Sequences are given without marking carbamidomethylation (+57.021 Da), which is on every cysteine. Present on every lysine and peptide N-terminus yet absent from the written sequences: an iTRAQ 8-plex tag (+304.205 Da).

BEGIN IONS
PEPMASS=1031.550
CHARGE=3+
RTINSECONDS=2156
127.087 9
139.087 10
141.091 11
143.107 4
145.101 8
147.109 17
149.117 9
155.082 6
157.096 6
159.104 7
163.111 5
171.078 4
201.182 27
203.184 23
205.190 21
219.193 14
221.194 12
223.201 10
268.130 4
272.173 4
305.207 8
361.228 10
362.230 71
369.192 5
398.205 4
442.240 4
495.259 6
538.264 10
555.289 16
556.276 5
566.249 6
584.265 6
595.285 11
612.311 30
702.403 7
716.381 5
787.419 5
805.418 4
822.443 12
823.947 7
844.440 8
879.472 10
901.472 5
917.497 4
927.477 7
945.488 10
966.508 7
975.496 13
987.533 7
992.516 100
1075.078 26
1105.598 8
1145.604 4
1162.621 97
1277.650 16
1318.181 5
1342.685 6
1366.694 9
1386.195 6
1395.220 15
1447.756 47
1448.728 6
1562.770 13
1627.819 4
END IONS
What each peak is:
127.09  int PG-28
155.08  int PG
171.08  int P(ox)G
268.13  int PP(ox)G
272.17  y2
362.23  b1
398.21  int NGLP(ox)
442.24  y4
538.26  y5-17
555.29  y5
595.29  y6-17
612.31  y6
702.40  int PGKD
716.38  b5
787.42  b6
805.42  y8-17
822.44  y8
823.95  b12^2
844.44  b7
879.47  y9
917.50  a8
927.48  b8-18
945.49  b8
975.50  y10-17
992.52  y10
1105.60  y11
1145.60  y12-17
1162.62  y12
Possible identities:
#1 GPP(ox)GSAGTPGKDGLNGLP(ox)GPIGP(ox)P(ox)GPR (0.65)
Observed mass: 3091.628 Da

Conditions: The sample derives from Capra hircus. The protease used was trypsin. Source instrument: Q Exactive HF.